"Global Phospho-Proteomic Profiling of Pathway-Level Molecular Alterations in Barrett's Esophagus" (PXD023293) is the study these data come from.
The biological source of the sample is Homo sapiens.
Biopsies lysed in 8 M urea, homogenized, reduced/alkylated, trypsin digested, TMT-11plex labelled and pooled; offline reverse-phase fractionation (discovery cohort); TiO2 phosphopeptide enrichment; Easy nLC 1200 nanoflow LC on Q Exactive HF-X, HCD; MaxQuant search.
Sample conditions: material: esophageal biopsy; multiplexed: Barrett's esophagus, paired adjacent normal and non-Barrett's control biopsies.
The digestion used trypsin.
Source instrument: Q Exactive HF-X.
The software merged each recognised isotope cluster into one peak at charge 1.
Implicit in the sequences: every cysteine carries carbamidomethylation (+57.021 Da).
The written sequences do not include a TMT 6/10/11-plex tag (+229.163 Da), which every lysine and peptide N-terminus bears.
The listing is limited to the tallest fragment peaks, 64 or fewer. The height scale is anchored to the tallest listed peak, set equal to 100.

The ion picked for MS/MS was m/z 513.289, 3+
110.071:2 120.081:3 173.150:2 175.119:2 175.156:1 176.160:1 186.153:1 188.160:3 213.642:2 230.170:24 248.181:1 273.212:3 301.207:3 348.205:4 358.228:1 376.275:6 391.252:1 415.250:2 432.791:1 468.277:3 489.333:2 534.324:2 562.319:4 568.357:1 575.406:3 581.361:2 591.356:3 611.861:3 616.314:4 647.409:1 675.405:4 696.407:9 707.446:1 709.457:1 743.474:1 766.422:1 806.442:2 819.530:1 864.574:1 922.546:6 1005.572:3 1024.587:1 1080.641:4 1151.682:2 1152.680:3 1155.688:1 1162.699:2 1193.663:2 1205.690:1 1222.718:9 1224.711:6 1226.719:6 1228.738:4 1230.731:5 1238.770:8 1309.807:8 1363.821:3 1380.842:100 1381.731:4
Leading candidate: DGVDFGKWR 0.90
Modified residues: only the fixed ones
Chemical formula: C65[13C]8H110N16[15N]2O18
Share of listed intensity explained: 14%
Bonds covered: 3 of 8
Taxon: Homo sapiens
Measured neutral mass: 1536.845 Da
Stretches of unproven order: G2-D4, F5-W8
Peak annotations: immonium F (120.081), y1 (175.119), intact tag (230.170), b4 (616.314), y5 (922.546), y8 (1193.663)